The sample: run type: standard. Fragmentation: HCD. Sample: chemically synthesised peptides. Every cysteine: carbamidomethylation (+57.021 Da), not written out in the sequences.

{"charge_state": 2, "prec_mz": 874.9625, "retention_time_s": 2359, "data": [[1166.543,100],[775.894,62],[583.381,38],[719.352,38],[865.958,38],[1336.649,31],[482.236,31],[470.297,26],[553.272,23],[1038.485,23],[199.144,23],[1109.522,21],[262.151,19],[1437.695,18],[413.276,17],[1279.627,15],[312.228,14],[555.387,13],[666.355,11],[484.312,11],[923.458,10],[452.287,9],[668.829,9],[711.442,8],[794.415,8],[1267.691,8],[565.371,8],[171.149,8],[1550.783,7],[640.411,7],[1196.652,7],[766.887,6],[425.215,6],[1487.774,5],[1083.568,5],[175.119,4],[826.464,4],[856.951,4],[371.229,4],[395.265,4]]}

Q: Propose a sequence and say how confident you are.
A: VVLTGIGADEQLAGYSR (confidence 99%)

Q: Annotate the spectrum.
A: 171.149 [a2] | 175.119 [y1] | 199.144 [b2] | 262.151 [y2] | 312.228 [b3] | 371.229 [internal-VLTG] | 395.265 [b4-H2O] | 413.276 [b4] | 425.215 [y3] | 452.287 [b5-H2O] | 470.297 [b5] | 482.236 [y4] | 553.272 [y5] | 555.387 [a6] | 565.371 [b6-H2O] | 583.381 [b6] | 666.355 [y6] | 668.829 [y13 2+] | 711.442 [b8] | 719.352 [y14 2+] | 766.887 [y15-H2O 2+] | 775.894 [y15 2+] | 794.415 [y7] | 826.464 [b9] | 865.958 [precursor-H2O 2+] | 923.458 [y8] | 1038.485 [y9] | 1083.568 [b11] | 1109.522 [y10] | 1166.543 [y11] | 1196.652 [b12] | 1267.691 [b13] | 1279.627 [y12] | 1336.649 [y13] | 1437.695 [y14] | 1487.774 [b15] | 1550.783 [y15]

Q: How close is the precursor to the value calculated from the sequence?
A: The m/z should be 874.9625 in theory, so the error is 0.0 ppm.